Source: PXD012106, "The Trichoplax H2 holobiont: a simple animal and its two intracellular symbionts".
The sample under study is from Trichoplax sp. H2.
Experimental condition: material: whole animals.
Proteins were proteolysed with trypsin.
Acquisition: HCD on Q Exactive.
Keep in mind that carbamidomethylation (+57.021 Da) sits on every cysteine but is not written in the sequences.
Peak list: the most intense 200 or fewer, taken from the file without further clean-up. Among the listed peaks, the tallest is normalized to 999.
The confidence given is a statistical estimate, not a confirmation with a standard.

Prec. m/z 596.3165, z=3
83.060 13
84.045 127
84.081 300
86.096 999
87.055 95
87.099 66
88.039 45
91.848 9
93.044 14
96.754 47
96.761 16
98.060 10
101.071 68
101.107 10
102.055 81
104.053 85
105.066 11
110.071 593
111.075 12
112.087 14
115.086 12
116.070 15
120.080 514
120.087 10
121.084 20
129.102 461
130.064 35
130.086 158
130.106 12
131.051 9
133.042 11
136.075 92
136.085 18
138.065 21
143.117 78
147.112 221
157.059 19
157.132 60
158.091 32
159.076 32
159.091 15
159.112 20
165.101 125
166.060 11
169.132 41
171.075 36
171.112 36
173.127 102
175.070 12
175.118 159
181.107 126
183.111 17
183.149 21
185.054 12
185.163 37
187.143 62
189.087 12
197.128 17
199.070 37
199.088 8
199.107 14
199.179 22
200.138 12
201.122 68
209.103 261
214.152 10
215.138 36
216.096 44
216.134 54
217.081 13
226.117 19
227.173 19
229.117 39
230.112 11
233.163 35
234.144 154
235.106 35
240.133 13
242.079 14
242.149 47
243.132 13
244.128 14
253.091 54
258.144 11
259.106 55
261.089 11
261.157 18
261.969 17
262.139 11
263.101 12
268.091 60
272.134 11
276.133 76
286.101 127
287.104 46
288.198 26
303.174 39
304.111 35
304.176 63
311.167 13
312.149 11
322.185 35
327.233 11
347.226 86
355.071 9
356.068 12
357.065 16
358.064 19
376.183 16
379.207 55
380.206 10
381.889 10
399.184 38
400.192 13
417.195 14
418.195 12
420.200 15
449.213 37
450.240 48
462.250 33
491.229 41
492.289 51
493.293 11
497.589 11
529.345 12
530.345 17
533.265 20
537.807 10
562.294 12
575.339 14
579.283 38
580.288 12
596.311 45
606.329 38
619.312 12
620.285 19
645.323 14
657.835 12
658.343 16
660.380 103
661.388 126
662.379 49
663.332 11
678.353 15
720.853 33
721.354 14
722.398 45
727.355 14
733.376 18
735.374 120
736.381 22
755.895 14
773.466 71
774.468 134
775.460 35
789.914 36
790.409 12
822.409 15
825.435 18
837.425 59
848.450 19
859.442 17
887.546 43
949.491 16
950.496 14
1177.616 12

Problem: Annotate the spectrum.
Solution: immonium K-17 = 84.081, immonium L/I = 86.096, immonium N = 87.055, immonium L/I iso1 = 87.099, immonium D = 88.039, immonium K = 101.107, immonium H = 110.071, immonium H iso1 = 111.075, immonium F = 120.080, immonium F iso1 = 121.084, y1-18 = 129.102, y1-17 = 130.086, y1-18 iso1 = 130.106, int. LG-28 = 143.117, y1 = 147.112, int. LG = 171.112, int. LS-28 = 173.127, a2 = 181.107, int. LS-18 = 183.111, int. TD-28 = 189.087, int. TD-18 = 199.070, int. LS = 201.122, b2 = 209.103, int. NT = 216.096, y2-18 = 216.134, int. TD = 217.081, int. LD = 229.117, int. FL-28 = 233.163, y2 = 234.144, int. DF-28 = 235.106, int. ALG = 242.149, int. DK = 244.128, int. FL = 261.157, int. DF = 263.101, b3-18 = 304.176, b3 = 322.185, y3 = 347.226, int. DFL = 376.183, b4 = 379.207, y4 = 462.250, b5 = 492.289, b5 iso1 = 493.293, b10^2 = 533.265, y5 = 575.339, prec^3 = 596.311, b6 = 606.329, b12^2 = 663.332, b13^2 = 720.853, b13^2 iso1 = 721.354, y6 = 722.398, y13^2 = 733.376, y14^2 = 789.914, y14^2 iso1 = 790.409, b8 = 822.409, y15^2 = 825.435, y7 = 837.425

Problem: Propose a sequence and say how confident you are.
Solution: HALGLNTDKDFLDLSK (0.99)